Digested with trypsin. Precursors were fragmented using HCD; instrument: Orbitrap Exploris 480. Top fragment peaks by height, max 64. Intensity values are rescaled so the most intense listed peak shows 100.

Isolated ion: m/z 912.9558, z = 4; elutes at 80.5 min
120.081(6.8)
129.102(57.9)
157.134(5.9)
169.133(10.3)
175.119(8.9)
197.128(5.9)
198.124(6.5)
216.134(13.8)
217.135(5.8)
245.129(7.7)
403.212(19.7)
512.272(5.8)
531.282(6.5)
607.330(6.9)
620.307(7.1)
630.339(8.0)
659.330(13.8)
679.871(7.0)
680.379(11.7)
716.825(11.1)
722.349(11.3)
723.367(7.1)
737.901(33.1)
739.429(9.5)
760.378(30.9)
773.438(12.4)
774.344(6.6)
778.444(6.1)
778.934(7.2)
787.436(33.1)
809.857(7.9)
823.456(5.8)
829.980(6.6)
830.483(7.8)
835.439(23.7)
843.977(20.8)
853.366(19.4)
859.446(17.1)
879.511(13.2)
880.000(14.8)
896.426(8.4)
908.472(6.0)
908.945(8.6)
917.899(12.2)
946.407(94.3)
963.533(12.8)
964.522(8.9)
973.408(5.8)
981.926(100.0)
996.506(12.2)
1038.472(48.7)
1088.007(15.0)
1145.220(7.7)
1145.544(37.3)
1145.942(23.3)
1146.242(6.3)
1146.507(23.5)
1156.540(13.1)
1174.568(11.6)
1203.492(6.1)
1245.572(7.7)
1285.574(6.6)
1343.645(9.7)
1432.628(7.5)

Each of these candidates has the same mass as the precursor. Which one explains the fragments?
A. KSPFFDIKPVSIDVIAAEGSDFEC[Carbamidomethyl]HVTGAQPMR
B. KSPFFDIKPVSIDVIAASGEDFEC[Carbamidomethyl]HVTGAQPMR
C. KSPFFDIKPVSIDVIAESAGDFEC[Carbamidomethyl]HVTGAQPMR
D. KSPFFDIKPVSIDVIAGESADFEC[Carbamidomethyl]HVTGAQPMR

It's D: KSPFFDIKPVSIDVIAGESADFEC[Carbamidomethyl]HVTGAQPMR. The counts of b and y ions that match are 28 for A, 28 for B, 28 for C and 31 for D.

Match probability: 0.99
Annotation: imm. F = 120.081 | int PV-CO = 169.133 | y(1) = 175.119 | int PV = 197.128 | b(2)-H2O = 198.124 | b(2) = 216.134 | int PF-CO = 217.135 | int PF = 245.129 | y(3) = 403.212 | int PVSID = 512.272 | b(5) = 607.330 | int PFFDI = 620.307 | y(6) = 659.330 | b(12)^2 = 680.379 | y(12)^2 = 716.825 | b(6) = 722.349 | b(13)^2 = 737.901 | y(7) = 760.378 | y(13)^2 = 774.344 | b(14)-H2O^2 = 778.444 | b(14)-NH3^2 = 778.934 | b(14)^2 = 787.436 | y(14)^2 = 809.857 | b(7) = 835.439 | b(15)^2 = 843.977 | y(15)^2 = 853.366 | y(8) = 859.446 | b(16)^2 = 879.511 | y(16)^2 = 917.899 | y(17)^2 = 946.407 | b(8) = 963.533 | y(18)-NH3^2 = 973.408 | y(18)^2 = 981.926 | y(9) = 996.506 | y(19)^2 = 1038.472 | y(20)^2 = 1088.007 | y(31)^3 = 1145.220 | y(10) = 1156.540 | y(23)^2 = 1245.572 | y(11) = 1285.574 | y(25)^2 = 1343.645 | y(12) = 1432.628